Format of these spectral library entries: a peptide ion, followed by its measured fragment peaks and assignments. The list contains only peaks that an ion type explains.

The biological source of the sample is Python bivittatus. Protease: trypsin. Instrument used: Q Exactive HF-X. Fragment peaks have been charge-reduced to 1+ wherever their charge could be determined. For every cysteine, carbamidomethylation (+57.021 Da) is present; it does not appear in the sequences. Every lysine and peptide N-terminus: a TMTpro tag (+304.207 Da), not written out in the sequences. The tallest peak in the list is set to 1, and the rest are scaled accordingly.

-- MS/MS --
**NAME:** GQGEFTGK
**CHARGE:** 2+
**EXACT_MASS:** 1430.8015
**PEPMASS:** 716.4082
|mass/charge|Int.|Ion|
|:---|:---|:---|
|1431.810|1.00|precursor|
|676.359|0.19|b(4)|
|508.342|0.15|y(2)|
|305.214|0.14|cleaved tag|
|609.389|0.14|y(3)|
|451.320|0.13|y(1)|
|823.428|0.13|b(5)|
|756.458|0.12|y(4)|
|924.474|0.10|b(6)|
|942.523|0.10|y(6)|
|362.236|0.09|b(1)|
|490.295|0.09|b(2)|
|981.496|0.05|b(7)|
|795.432|0.04|a(5)|
|648.365|0.04|a(4)|
|462.299|0.03|a(2)|
|547.317|0.03|b(3)|
|1070.583|0.03|y(7)|
|885.503|0.02|y(5)|
|906.462|0.02|b(6)-H2O|
|896.481|0.02|a(6)|
|1053.557|0.02|y(7)-NH3|
Match probability: 0.99

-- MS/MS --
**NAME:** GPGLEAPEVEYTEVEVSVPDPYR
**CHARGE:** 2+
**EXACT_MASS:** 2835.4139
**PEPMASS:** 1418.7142
|mass/charge|Int.|Ion|
|:---|:---|:---|
|2836.418|1.00|precursor|
|435.235|0.93|y(3)|
|758.436|0.41|b(5)|
|829.473|0.38|b(6)|
|2007.955|0.33|y(17)|
|362.236|0.22|b(1)|
|629.394|0.16|b(4)|
|647.314|0.15|y(5)|
|2078.994|0.15|y(18)|
|601.399|0.10|a(4)|
|175.119|0.10|y(1)|
|932.483|0.10|y(8)|
|2475.195|0.10|y(22)|
|833.415|0.08|y(7)|
|516.310|0.08|b(3)|
|1553.748|0.08|y(13)|
|1682.791|0.08|y(14)|
|1154.637|0.07|b(9)|
|1055.569|0.07|b(8)|
|1283.681|0.07|b(10)|
|1160.595|0.07|y(10)|
|2208.034|0.07|y(19)|
|2402.200|0.06|b(20)|
|1061.525|0.06|y(9)|
|1390.683|0.06|y(12)|
|418.208|0.06|y(3)-NH3|
|305.214|0.06|cleaved tag|
|1781.858|0.05|y(15)|
|801.478|0.05|a(6)|
|730.441|0.05|a(5)|
|1904.939|0.04|b(15)|
|630.287|0.04|y(5)-NH3|
|2004.016|0.04|b(16)|
|1775.901|0.04|b(14)|
|1289.635|0.03|y(11)|
|2172.101|0.03|b(18)-H2O|
|746.383|0.03|y(6)|
|1446.744|0.03|b(11)|
|1676.832|0.03|b(13)|
|417.224|0.03|y(3)-H2O|
|334.241|0.02|a(1)|
|1910.901|0.02|y(16)|
|1547.787|0.02|b(12)|
|397.208|0.02|internal PGLE|
|468.245|0.02|internal PGLEA|
|2662.287|0.02|b(22)|
|2091.037|0.02|b(17)|
|233.128|0.02|internal PY-CO|
|227.103|0.01|internal PE|
|2321.127|0.01|y(20)|
|261.123|0.01|internal PY|
Match probability: 0.99